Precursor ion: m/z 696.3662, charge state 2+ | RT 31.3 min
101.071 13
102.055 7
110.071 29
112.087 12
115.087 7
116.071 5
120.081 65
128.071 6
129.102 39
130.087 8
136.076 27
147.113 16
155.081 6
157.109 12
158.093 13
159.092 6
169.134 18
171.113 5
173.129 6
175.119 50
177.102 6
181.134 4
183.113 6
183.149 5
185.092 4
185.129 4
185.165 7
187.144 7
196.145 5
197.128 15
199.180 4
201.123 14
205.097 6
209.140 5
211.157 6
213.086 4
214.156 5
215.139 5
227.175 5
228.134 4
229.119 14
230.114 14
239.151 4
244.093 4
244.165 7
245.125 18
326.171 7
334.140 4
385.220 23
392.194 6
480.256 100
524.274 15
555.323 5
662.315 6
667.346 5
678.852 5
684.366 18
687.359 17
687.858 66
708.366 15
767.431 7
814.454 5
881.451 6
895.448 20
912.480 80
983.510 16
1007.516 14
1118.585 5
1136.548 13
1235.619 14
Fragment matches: 102.055 is E immonium | 112.087 is R-NH3 immonium | 120.081 is F immonium | 157.109 is y1-H2O | 158.093 is y1-NH3 | 171.113 is internal-GL | 175.119 is y1 | 201.123 is internal-VE-CO | 229.119 is internal-VE | 239.151 is b2-NH3 | 245.125 is y2-NH3 | 334.140 is internal-DAF | 385.220 is b3 | 392.194 is y3-NH3 | 480.256 is y4 | 555.323 is b5 | 667.346 is b6-NH3 | 684.366 is b6 | 687.359 is parent-H2O(2+) | 687.858 is parent-NH3(2+) | 708.366 is y6 | 895.448 is b8-NH3 | 912.480 is b8 | 983.510 is b9 | 1007.516 is y9 | 1136.548 is y10 | 1235.619 is y11
First choice: RVEGLEIDAFSR
Match confidence: 99%
PTMs: none; Monoisotopic mass: 1390.7205 Da; Error: -1.9 ppm; Share of listed intensity explained: 63%; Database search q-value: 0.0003

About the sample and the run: Protease used: trypsin. Instrument used: Q Exactive.